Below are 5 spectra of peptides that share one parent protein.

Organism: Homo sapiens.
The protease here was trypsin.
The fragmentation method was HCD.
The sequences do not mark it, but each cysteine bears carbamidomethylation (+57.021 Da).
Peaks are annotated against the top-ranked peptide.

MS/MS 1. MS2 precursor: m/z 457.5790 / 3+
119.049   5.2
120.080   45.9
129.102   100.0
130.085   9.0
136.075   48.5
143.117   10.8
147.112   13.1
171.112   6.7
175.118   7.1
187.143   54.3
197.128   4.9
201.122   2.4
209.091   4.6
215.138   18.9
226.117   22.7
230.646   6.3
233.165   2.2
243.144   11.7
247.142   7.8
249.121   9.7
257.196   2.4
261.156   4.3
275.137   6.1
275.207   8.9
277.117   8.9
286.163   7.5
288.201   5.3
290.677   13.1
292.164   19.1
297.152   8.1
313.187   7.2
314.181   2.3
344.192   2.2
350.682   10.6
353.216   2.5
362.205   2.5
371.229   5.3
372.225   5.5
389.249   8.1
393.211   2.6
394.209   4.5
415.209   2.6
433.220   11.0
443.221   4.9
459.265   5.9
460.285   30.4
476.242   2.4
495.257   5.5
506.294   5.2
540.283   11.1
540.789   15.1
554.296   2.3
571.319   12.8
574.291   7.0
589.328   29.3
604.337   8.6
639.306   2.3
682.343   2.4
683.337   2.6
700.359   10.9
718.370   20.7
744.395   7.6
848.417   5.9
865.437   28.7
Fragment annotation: y(1) 147.112, y(2) 275.207, y(3) 389.249, y(4) 460.285, y(4)++ 230.646, y(5) 589.328, y(6) 718.370, y(7) 865.437, y(7)++ 433.220, y(9)++ 540.283, y(10)++ 604.337, b(2) 292.164, b(3) 393.211, b(4) 506.294, y(1)-H2O 129.102, y(1)-NH3 130.085, y(2)-H2O 257.196, y(3)-NH3 372.225, y(5)-H2O 571.319, y(5)-H2O++ 286.163, y(6)-H2O 700.359, y(6)-H2O++ 350.682, y(7)-NH3 848.417, b(2)-NH3 275.137, internal-TL-CO 187.143, internal-TL-H2O 197.128, internal-TL 215.138, internal-LF-CO 233.165, internal-NK 243.144, internal-FE-CO 249.121, internal-LF 261.156, internal-FE 277.117, internal-ANK 314.181, internal-TLF-H2O 344.192, internal-TLF 362.205, internal-EANK 443.221, immonium F 120.080, immonium Y 136.075
Leading candidate: YKTLFEEANKK, secure, 99%

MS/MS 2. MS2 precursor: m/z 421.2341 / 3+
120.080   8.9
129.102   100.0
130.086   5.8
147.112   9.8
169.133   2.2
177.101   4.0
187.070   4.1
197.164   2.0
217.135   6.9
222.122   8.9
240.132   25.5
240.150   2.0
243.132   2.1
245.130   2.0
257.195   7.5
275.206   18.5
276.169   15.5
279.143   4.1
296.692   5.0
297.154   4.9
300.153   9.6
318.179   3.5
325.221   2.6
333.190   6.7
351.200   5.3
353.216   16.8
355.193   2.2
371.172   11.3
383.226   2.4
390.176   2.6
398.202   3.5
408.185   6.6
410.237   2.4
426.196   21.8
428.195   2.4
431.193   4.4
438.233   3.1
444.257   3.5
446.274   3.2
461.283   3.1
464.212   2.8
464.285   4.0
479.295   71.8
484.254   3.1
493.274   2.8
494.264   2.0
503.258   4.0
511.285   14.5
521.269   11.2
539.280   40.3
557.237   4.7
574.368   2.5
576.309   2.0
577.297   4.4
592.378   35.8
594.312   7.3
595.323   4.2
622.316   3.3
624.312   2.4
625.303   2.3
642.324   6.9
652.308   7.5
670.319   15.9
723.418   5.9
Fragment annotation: y(1) 147.112, y(2) 275.206, y(4) 479.295, y(4)++ 240.150, y(5) 592.378, y(5)++ 296.692, y(6) 723.418, b(2) 240.132, b(3) 297.154, b(4) 426.196, b(5) 539.280, b(6) 670.319, y(1)-H2O 129.102, y(1)-NH3 130.086, y(2)-H2O 257.195, y(4)-H2O 461.283, y(7)-NH3++ 410.237, b(2)-H2O 222.122, b(3)-H2O 279.143, b(4)-H2O 408.185, b(5)-H2O 521.269, b(6)-H2O 652.308, a(4) 398.202, a(5) 511.285, a(6) 642.324, internal-GE 187.070, internal-LM-CO 217.135, internal-EL 243.132, internal-LM 245.130, internal-FK 276.169, internal-GEL 300.153, internal-IGF 318.179, internal-GFK 333.190, internal-GELM 431.193, internal-IGFK 446.274, immonium F 120.080
Leading candidate: (-17.03)-QKGELMIGFKK, secure, 99%

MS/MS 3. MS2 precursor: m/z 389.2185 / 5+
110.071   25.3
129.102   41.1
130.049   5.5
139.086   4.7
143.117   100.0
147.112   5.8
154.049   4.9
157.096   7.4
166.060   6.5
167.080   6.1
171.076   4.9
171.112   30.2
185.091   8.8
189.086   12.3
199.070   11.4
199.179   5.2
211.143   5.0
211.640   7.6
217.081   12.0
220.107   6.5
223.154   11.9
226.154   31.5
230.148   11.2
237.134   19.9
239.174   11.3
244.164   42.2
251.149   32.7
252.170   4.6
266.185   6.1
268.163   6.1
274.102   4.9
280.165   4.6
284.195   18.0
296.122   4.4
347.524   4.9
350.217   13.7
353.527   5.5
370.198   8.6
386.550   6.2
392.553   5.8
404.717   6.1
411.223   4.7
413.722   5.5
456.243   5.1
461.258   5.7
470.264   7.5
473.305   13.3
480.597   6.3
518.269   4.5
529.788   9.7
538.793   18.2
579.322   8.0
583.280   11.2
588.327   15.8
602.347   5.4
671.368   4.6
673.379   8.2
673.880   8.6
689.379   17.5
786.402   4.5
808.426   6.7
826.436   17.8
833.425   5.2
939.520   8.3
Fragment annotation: y(1) 147.112, y(2) 244.164, y(4) 473.305, y(5) 602.347, y(6) 689.379, y(7) 826.436, y(7)++ 413.722, y(8) 939.520, y(8)++ 470.264, y(9)++ 538.793, y(10)++ 588.327, y(10)+++ 392.553, y(12)++ 673.379, b(2) 171.112, b(3) 284.195, y(1)-H2O 129.102, y(2)-H2O 226.154, y(6)-H2O 671.368, y(7)-H2O 808.426, y(7)-H2O++ 404.717, y(8)-H2O++ 461.258, y(9)-H2O++ 529.788, y(10)-H2O++ 579.322, b(3)-H2O 266.185, a(2) 143.117, internal-PS-CO 157.096, internal-PS-H2O 167.080, internal-PS 185.091, internal-SE-CO 189.086, internal-SE-H2O 199.070, internal-LP 211.143, internal-SE 217.081, internal-HL-CO 223.154, internal-TK 230.148, internal-VH 237.134, internal-HL 251.149, internal-SEG 274.102, internal-IVH 350.217, internal-ETKP 456.243, immonium H 110.071, y(12)++ iso1 673.880
Leading candidate: GLLPSEGIVHLHSETKPK, secure, 99%

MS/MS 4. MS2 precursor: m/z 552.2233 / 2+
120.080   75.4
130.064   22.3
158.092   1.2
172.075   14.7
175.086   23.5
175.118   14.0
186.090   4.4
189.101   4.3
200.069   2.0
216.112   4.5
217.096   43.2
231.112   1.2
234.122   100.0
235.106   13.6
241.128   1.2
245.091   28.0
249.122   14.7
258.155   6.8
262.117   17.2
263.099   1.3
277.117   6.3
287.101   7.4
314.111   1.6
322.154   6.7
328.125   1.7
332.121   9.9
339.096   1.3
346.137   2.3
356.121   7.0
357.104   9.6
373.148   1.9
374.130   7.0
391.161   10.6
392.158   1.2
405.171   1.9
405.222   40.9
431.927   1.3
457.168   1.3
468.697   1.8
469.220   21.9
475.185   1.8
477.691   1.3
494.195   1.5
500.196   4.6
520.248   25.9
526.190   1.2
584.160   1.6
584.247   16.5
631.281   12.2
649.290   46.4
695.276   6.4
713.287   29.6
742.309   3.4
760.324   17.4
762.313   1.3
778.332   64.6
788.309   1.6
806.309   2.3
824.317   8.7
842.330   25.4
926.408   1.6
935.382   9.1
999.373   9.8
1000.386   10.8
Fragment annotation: y(1) 175.118, y(2) 322.154, y(3) 469.220, y(4) 584.247, y(5) 713.287, y(6) 842.330, b(2) 262.117, b(3) 391.161, y(1)-NH3 158.092, y(2)-CH4SO 258.155, y(3)-CH4SO 405.222, y(4)-CH4SO 520.248, y(5)-CH4SO 649.290, y(5)-H2O 695.276, y(6)-CH4SO 778.332, y(6)-H2O 824.317, b(2)-NH3 245.091, b(3)-H2O 373.148, b(3)-NH3 374.130, a(2) 234.122, internal-DF-CO 235.106, internal-FE-CO 249.122, internal-DF 263.099, internal-FE 277.117, immonium F 120.080
Leading candidate: NFEEDFM(+15.99)R, secure, 99%

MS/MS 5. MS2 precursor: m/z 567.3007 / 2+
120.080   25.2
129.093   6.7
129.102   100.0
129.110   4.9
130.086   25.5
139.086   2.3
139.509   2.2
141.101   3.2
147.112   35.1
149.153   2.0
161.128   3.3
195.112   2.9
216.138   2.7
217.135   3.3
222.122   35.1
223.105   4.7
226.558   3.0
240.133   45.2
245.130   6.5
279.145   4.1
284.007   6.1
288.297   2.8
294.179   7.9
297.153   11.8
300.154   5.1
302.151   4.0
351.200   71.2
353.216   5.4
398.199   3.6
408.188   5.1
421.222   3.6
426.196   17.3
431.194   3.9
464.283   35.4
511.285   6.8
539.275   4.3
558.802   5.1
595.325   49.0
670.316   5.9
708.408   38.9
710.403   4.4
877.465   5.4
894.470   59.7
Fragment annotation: y(1) 147.112, y(2) 294.179, y(3) 351.200, y(4) 464.283, y(5) 595.325, y(6) 708.408, y(8) 894.470, b(2) 240.133, b(3) 297.153, b(4) 426.196, b(5) 539.275, b(6) 670.316, y(1)-H2O 129.102, y(1)-NH3 130.086, b(2)-H2O 222.122, b(2)-NH3 223.105, b(3)-H2O 279.145, b(4)-H2O 408.188, a(4) 398.199, a(5) 511.285, internal-LM-CO 217.135, internal-LM 245.130, internal-GEL 300.154, internal-MIG 302.151, internal-GELM 431.194, immonium F 120.080
Leading candidate: (-17.03)-QKGELMIGFK, secure, 99%

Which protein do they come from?
Testis-expressed protein 9 (TEX9, Q8N6V9).

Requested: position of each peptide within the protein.
GLLPSEGIVHLHSETKPK (89-106), NFEEDFMR (231-238), YKTLFEEANKK (253-263), QKGELMIGFK (344-353), QKGELMIGFKK (344-354).

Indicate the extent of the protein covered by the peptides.
12% of the protein: 48 of 391 residues.